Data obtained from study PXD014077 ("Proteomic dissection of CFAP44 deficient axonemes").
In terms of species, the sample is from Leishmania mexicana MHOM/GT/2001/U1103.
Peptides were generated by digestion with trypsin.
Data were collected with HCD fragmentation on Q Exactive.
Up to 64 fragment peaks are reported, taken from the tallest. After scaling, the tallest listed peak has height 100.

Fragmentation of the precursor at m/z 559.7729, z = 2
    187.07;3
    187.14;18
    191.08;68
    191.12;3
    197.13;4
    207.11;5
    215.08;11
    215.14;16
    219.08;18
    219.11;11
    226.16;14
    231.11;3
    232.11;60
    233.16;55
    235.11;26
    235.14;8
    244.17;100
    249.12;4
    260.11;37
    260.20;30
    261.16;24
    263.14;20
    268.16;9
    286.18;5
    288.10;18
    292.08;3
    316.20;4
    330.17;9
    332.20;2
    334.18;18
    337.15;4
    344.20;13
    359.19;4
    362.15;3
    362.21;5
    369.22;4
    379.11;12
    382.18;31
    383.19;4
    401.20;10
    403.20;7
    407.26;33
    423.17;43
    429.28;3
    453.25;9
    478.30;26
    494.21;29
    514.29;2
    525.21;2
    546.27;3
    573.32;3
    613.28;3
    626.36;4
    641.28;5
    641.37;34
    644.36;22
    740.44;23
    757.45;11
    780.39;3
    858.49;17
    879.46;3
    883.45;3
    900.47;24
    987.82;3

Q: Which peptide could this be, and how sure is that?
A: SMC(cam)VYAFLK
Confidence: confident

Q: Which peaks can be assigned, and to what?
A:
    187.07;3 ?
    187.14;18 ?
    191.08;68 a2+
    191.12;3 ?
    197.13;4 ?
    207.11;5 ?
    215.08;11 ?
    215.14;16 ?
    219.08;18 b2+
    219.11;11 ?
    226.16;14 ?
    231.11;3 ?
    232.11;60 ?
    233.16;55 ?
    235.11;26 ?
    235.14;8 ?
    244.17;100 ?
    249.12;4 ?
    260.11;37 ?
    260.20;30 y2+
    261.16;24 ?
    263.14;20 ?
    268.16;9 ?
    286.18;5 ?
    288.10;18 ?
    292.08;3 ?
    316.20;4 ?
    330.17;9 ?
    332.20;2 internal AFL
    334.18;18 internal VYA
    337.15;4 ?
    344.20;13 ?
    359.19;4 ?
    362.15;3 ?
    362.21;5 y6-NH3++
    369.22;4 ?
    379.11;12 b3+
    382.18;31 internal YAF
    383.19;4 ?
    401.20;10 ?
    403.20;7 ?
    407.26;33 y3+
    423.17;43 internal C(cam)VY
    429.28;3 ?
    453.25;9 ?
    478.30;26 y4+
    494.21;29 internal C(cam)VYA
    514.29;2 ?
    525.21;2 ?
    546.27;3 ?
    573.32;3 ?
    613.28;3 ?
    626.36;4 ?
    641.28;5 ?
    641.37;34 y5+
    644.36;22 ?
    740.44;23 y6+
    757.45;11 ?
    780.39;3 ?
    858.49;17 ?
    879.46;3 ?
    883.45;3 ?
    900.47;24 y7+
    987.82;3 ?
Another precursor seems to contribute: LFTIATLDPK, 2+, precursor 559.83. Ions: y2+ at 244.17 | b2+ at 261.16 | y3+ at 359.19 | y5+ at 573.32 | y6+ at 644.36 | y7+ at 757.45 | y8+ at 858.49